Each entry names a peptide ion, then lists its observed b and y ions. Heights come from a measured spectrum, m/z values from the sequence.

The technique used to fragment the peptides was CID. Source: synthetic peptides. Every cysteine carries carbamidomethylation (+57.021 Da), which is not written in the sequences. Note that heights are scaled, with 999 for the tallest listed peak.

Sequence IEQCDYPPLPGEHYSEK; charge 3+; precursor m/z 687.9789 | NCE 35
243.134 66 b2
276.155 7 y2
363.187 11 y3
371.193 55 b3
425.190 8 y7^2
473.717 660 y8^2
526.251 18 y4
530.259 11 y9^2
531.223 47 b4
578.785 70 y10^2
627.312 999 y11^2
646.250 97 b5
663.310 37 y5
708.843 247 y12^2
766.357 178 y13^2
768.843 5 b13^2
792.352 41 y6
809.313 226 b6
846.372 442 y14^2
849.374 37 y7
850.375 23 b14^2
906.366 63 b7
910.401 395 y15^2
946.427 413 y8
958.412 17 b16^2
974.923 75 y16^2
1003.419 6 b8
1059.510 12 y9
1116.503 108 b9
1156.563 54 y10
1253.616 19 y11
1270.577 1 b11
1416.679 1 y12

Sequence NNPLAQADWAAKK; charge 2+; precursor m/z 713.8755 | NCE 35
229.093 36 b2
275.208 20 y2
326.146 60 b3
346.245 25 y3
395.216 5 y7^2
417.282 40 y4
439.230 47 b4
459.246 4 y8^2
494.764 35 y9^2
510.267 75 b5
551.306 22 y10^2
599.833 999 y11^2
603.361 363 y5
638.326 45 b6
640.823 17 b12^2
656.854 144 y12^2
709.363 1 b7
718.388 23 y6
789.425 195 y7
824.390 127 b8
917.484 263 y8
988.521 357 y9
1010.469 20 b9
1081.506 33 b10
1101.605 64 y10
1152.543 33 b11
1198.658 306 y11
1280.638 28 b12
1312.701 1 y12

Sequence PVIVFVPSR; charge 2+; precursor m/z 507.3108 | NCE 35
175.119 6 y1
197.128 427 b2
262.151 3 y2
303.174 1 y5^2
310.213 470 b3
352.708 4 y6^2
359.204 306 y3
409.250 479 y7^2
409.281 479 b4
458.272 342 y4
556.349 242 b5
605.341 919 y5
655.418 181 b6
704.409 735 y6
752.471 4 b7
817.493 999 y7
839.503 4 b8
916.561 33 y8

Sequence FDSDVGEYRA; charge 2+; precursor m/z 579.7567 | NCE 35
246.156 53 y2
263.103 203 b2
298.145 6 y5^2
347.680 6 y6^2
350.135 73 b3
409.219 237 y3
465.162 162 b4
506.223 37 y9^2
535.233 663 b9^2
538.262 95 y4
564.230 454 b5
595.283 999 y5
621.251 26 b6
694.352 266 y6
750.294 108 b7
809.379 93 y7
896.411 388 y8
913.357 35 b8
1011.438 42 y9

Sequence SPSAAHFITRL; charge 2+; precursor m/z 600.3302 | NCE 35
185.092 52 b2
272.124 45 b3
276.132 24 b6^2
288.203 78 y2
325.205 111 y5^2
343.161 76 b4
389.251 254 y3
393.735 289 y6^2
406.208 4 b8^2
414.198 159 b5
429.253 95 y7^2
456.732 14 b9^2
464.772 276 y8^2
502.335 424 y4
508.288 864 y9^2
534.783 884 b10^2
551.257 210 b6
556.814 348 y10^2
649.403 793 y5
698.326 195 b7
786.462 999 y6
811.410 157 b8
857.499 468 y7
912.457 55 b9
928.536 288 y8
1015.568 237 y9
1068.558 2 b10
1112.621 4 y10